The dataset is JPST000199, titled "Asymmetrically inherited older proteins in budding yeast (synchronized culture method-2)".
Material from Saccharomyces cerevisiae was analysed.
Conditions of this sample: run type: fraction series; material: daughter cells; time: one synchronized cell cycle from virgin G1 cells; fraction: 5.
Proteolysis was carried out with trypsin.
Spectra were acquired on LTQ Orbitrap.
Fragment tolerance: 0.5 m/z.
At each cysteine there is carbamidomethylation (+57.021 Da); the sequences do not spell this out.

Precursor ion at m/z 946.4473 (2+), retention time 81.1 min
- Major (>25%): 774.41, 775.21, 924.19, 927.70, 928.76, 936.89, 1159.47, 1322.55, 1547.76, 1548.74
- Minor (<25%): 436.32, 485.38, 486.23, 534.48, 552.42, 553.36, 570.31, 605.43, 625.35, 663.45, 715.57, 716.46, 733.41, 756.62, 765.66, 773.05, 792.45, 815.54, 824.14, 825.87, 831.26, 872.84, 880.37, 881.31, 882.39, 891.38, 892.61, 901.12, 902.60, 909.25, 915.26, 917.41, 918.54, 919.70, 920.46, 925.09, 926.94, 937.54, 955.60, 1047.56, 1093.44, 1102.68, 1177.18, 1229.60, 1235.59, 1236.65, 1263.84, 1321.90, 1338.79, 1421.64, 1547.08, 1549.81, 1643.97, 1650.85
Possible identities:
  QITQVYGFYEECLNK, 99%
Modified residues: only the fixed ones | Explained intensity: 19% | Taxon: Saccharomyces cerevisiae | Precursor neutral mass: 1890.880 Da | Stretches of unproven order: Q1-I2, T3-Q4, G7-Y9, C12-K15
Annotation: y4 534.48; b5-H2O 552.42; b5-NH3 553.36; b5 570.31; y5 663.45; b6 733.41; y6 792.45; y13++ 825.87; y9 1159.47; b10 1229.60; y10 1322.55; y11 1421.64; y13 1650.85